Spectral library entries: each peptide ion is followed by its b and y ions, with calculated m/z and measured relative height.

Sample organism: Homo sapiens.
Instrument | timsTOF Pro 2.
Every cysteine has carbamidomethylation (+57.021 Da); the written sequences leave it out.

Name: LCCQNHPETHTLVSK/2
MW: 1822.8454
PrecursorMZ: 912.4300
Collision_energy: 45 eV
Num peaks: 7
547.345 390 y_5
813.313 591 b_6
914.494 999 y_8
1011.547 521 y_9
1039.408 346 b_8
1140.456 647 b_9
1262.649 446 y_11

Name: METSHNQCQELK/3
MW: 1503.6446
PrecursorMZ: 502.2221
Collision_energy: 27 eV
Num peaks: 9
460.219 59 y_7^2+
528.748 875 y_8^2+
558.714 421 b_9^2+
572.264 859 y_9^2+
622.788 999 y_10^2+
677.329 400 y_5
687.309 983 y_11^2+
805.387 254 y_6
919.430 875 y_7

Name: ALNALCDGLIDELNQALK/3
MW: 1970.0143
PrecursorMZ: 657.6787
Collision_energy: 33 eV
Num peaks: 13
459.293 522 y_4
483.293 655 b_5
573.336 754 y_5
643.323 999 b_6
686.420 496 y_6
815.372 741 b_8
815.462 337 y_7
928.456 298 b_9
930.489 648 y_8
1043.573 423 y_9
1156.567 549 b_11
1213.679 384 y_11
1328.706 232 y_12

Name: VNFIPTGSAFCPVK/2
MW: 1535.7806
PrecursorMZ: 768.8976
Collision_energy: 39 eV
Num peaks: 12
214.119 268 b_2
361.187 999 b_3
474.271 307 b_4
503.265 406 y_4
571.324 251 b_5
650.333 448 y_5
808.402 473 y_7
865.424 360 y_8
966.471 208 y_9
1063.524 392 y_10
1176.608 155 y_11
1323.677 173 y_12

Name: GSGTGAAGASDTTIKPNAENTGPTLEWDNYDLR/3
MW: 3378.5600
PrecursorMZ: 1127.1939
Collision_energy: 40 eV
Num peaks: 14
288.203 816 y_2
559.247 523 b_8
566.293 528 y_4
630.284 497 b_9
680.336 267 y_5
743.860 999 b_17^2+
795.363 324 y_6
832.343 826 b_11
900.922 382 b_20^2+
979.956 105 b_22^2+
981.442 377 y_7
1110.485 267 y_8
1275.618 387 b_15
1510.715 612 y_28^2+

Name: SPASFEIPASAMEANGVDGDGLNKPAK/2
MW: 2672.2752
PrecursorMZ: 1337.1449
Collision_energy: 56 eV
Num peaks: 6
619.272 663 b_6
727.446 893 y_7
732.356 433 b_7
899.495 999 y_9
1014.521 840 y_10
1170.611 787 y_12

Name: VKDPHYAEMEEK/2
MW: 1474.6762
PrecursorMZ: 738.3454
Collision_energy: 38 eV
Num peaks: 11
343.198 780 b_3
536.238 472 y_4
577.309 575 b_5
736.318 506 y_6
740.373 999 b_6
899.382 588 y_7
940.452 390 b_8
1036.440 96 y_8
1071.493 431 b_9
1133.493 62 y_9
1200.535 705 b_10

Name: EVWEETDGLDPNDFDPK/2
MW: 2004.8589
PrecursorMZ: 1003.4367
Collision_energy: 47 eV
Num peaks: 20
244.166 634 y_2
359.193 674 y_3
415.198 211 b_3
506.261 641 y_4
544.240 779 b_4
673.283 918 b_5
735.331 731 y_6
774.330 544 b_6
832.384 577 y_7
889.357 779 b_7
946.379 837 b_8
947.411 650 y_8
1059.463 333 b_9
1060.495 999 y_9
1117.516 650 y_10
1232.543 763 y_11
1333.591 723 y_12
1462.633 89 y_13
1591.676 325 y_14
1647.681 593 b_14

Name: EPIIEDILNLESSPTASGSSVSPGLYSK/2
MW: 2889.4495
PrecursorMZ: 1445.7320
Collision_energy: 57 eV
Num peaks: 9
510.292 962 y_4
664.366 999 y_6
751.398 777 y_7
810.424 703 b_7
923.508 814 b_8
1150.635 897 b_10
1168.584 768 y_12
1239.622 647 y_13
1611.786 592 y_17

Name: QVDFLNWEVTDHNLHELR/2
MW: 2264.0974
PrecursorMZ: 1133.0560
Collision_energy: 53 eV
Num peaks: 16
288.203 682 y_2
343.161 591 b_3
417.246 421 y_3
554.305 508 y_4
603.314 221 b_5
667.389 999 y_5
717.357 317 b_6
781.432 195 y_6
918.490 525 y_7
1032.479 473 b_8
1033.517 356 y_8
1131.547 135 b_9
1134.565 630 y_9
1347.622 204 b_11
1362.676 248 y_11
1662.798 252 y_13